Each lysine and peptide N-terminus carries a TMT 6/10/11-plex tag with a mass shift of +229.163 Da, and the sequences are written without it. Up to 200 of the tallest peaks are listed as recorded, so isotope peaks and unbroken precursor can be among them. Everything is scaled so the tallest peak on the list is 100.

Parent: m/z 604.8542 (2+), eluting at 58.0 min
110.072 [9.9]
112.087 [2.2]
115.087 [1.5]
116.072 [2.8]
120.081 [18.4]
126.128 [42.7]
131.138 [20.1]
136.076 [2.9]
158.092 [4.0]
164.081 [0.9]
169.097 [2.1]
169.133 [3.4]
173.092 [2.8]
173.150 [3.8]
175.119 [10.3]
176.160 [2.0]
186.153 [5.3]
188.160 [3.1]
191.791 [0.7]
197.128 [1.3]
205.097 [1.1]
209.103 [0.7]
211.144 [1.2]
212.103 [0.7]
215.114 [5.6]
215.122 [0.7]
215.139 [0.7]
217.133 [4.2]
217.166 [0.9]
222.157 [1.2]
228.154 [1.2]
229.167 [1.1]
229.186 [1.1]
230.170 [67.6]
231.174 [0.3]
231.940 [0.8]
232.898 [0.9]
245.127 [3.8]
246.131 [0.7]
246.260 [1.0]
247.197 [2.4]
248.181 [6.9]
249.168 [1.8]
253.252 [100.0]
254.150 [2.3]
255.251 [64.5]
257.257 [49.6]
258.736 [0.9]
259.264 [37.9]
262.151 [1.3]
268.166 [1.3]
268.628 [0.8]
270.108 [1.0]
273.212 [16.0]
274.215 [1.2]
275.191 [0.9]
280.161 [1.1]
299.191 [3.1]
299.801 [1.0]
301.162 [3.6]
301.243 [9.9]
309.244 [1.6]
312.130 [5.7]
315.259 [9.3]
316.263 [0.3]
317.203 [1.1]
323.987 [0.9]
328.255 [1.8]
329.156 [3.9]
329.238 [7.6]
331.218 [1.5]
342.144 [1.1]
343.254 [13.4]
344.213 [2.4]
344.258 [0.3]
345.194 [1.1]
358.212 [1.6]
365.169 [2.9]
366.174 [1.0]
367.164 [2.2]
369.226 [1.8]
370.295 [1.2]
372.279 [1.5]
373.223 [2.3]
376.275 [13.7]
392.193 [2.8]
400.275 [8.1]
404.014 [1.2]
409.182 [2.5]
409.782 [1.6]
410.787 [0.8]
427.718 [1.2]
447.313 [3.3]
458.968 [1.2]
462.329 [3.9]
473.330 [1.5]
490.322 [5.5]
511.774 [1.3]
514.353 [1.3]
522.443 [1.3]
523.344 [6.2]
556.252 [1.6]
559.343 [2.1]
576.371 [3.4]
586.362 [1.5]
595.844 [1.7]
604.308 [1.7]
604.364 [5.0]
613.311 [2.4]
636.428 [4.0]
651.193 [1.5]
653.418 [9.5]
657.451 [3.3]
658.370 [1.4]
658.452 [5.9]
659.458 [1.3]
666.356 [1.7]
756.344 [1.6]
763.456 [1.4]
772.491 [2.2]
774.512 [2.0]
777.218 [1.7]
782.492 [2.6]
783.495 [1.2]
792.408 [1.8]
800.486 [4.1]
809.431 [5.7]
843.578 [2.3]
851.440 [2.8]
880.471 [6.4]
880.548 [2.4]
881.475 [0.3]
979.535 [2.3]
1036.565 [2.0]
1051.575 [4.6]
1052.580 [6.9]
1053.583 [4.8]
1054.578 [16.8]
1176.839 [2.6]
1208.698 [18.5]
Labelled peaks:
- imm R-NH3, 112.087
- imm F, 120.081
- reporter ion, 126.128
- reporter ion, 131.138
- y1-NH3, 158.092
- y1, 175.119
- intact tag, 230.170
- intact tag isotope, 231.174
- y2-NH3, 245.127
- y2-NH3 isotope, 246.131
- y2, 262.151
- a1, 301.243
- b1, 329.238
- a2, 372.279
- y3-NH3, 392.193
- b2, 400.275
- prec-H2O 2+, 595.844
- y5, 613.311
- b5, 653.418
- a6, 772.491
- y7-NH3, 792.408
- b6, 800.486
- y7, 809.431
- y8, 880.471
- y8 isotope, 881.475
- prec, 1208.698
Match: VAPVGFFSR [fairly high]
PTMs: only the fixed ones
Monoisotopic mass: 1207.6916 Da
Mass error: +1.8 ppm
Intensity explained: 31%
Backbone bonds with an ion: 7 of 8
Protein: Triose phosphate/phosphate translocator, chloroplastic (P21727)
Neutral mass: 1207.694 Da
Stretches of unproven order: P3-V4

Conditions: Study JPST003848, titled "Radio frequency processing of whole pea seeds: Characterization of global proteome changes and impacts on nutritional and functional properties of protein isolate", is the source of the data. Sample: Lathyrus oleraceus subsp. oleraceus. Protein isolate from pea seeds, TMT labelling, fractionation into 8 fractions per plex, LC-MS/MS on Q Exactive. Conditions of this sample: material: seed protein isolate. The digest was prepared with trypsin. Acquisition instrument: Q Exactive.